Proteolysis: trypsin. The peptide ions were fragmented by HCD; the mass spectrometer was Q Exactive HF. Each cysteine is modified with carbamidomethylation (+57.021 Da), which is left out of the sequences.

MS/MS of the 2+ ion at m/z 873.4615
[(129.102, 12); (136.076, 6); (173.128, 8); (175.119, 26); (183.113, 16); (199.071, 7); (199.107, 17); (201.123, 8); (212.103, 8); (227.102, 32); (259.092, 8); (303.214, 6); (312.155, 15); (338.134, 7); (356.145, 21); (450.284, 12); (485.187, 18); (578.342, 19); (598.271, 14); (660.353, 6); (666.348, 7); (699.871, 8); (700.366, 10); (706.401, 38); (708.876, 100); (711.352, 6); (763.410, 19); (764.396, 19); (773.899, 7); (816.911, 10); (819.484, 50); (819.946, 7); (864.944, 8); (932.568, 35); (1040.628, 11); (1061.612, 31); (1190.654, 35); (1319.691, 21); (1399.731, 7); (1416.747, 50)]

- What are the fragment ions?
  175.12 -> y1+, 303.21 -> y2+, 450.28 -> y3+, 578.34 -> y4+, 706.40 -> y5+, 819.48 -> y6+, 932.57 -> y7+, 1061.61 -> y8+, 1190.65 -> y9+, 1319.69 -> y10+, 660.35 -> y10++, 1416.75 -> y11+, 708.88 -> y11++, 816.91 -> y13++, 201.12 -> b2+, 1399.73 -> y11-NH3+, 699.87 -> y11-H2O++, 700.37 -> y11-NH3++, 764.40 -> y12-H2O++, 183.11 -> b2-H2O+, 312.16 -> b3-H2O+, 173.13 -> a2+, 864.94 -> precursor-NH3++, 199.11 -> int(EP-CO), 227.10 -> int(EP), 259.09 -> int(EE), 338.13 -> int(EPE-H2O), 356.15 -> int(EPE), 485.19 -> int(EPEE), 598.27 -> int(PEEEL), 711.35 -> int(PEEELL)

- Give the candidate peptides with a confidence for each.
  LSEPEEELLQQFKR
Assignment confidence: almost certain
Not ruled out: -

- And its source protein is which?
  Inner nuclear membrane protein Man1 (LEMD3, Q9Y2U8), residues 446 to 459.

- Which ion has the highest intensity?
  m/z 708.876, ion y11++, the last 11 residues (PEEELLQQFKR), charge 2+.